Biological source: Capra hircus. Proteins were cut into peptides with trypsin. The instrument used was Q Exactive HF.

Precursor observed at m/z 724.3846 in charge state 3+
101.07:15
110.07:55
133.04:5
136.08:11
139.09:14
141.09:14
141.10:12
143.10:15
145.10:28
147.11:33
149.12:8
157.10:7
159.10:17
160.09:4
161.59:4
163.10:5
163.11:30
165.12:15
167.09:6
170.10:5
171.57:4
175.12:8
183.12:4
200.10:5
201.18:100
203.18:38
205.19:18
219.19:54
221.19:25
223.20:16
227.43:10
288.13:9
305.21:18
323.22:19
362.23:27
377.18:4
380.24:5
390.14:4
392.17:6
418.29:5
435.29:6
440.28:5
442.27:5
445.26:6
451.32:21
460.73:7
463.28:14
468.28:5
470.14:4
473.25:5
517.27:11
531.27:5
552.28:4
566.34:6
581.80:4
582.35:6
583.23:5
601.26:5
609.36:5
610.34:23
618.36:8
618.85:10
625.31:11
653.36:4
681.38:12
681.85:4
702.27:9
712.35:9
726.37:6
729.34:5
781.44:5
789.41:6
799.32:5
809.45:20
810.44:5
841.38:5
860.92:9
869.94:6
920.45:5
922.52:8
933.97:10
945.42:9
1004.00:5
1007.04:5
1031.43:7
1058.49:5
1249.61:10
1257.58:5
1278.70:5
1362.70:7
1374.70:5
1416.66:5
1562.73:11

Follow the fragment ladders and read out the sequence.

The precursor sits at m/z 724.3846 with charge 3+, so the neutral mass is 2170.132 Da.

The y ladder begins at 19.018 (water plus a proton) and is read from the C-terminus:
y1 451.32: +432.30 = K(+304.21)
y2 566.34: +115.02 = D
y3 726.37: +160.03 = C(+57.02)
y4 920.45: +194.08 = H(+57.02)
y ion 1249.61: +329.16 = residues left unassigned
y ion 1362.70: +113.09 = L/I
The gap from the last y ion to the whole peptide (MH+) is 808.44, which corresponds to residues left unassigned

Start at 1.007 (a proton) and follow the b series from the N-terminus:
b1 362.23: +361.22 = G with the terminal +304.21
b2 463.28: +101.05 = T
b3 610.34: +147.06 = F
b4 681.38: +71.04 = A
b5 809.45: +128.07 = Q
b6 922.52: +113.07 = L/I

Result: [iTRAQ8plex]-GTFAQL[329.16 Da]H[Carbamidomethyl]C[Carbamidomethyl]DK[iTRAQ8plex], incomplete where a mass is shown. Mass does not tell L from I, so L stands for either.

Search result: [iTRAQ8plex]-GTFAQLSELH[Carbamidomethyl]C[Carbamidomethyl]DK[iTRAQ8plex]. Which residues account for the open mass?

329.16 Da is SEL, whose residues add up to 329.159.
The peptide's calculated mass is 2170.130 Da.

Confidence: very likely, 90%
Annotation: immonium H at 110.07 | b1 at 362.23 | b3 at 610.34 | y1 at 451.32 | b5 at 809.45 | intact tag at 305.21 | immonium Q at 101.07 | b2 at 463.28 | b4 at 681.38 | y5^2 at 517.27 | y7^2 at 625.31 | y7 at 1249.61 | b12^2 at 860.92 | b6 at 922.52 | y4^2 at 460.73 | y8 at 1362.70 | a3 at 582.35 | y2 at 566.34 | a2 at 435.29 | y3 at 726.37 | b2-H2O at 445.26 | immonium C(cam) at 133.04 | y4 at 920.45 | y8^2 at 681.85 | y6^2 at 581.80 | int H[Carbamidomethyl]C[Carbamidomethyl]D at 470.14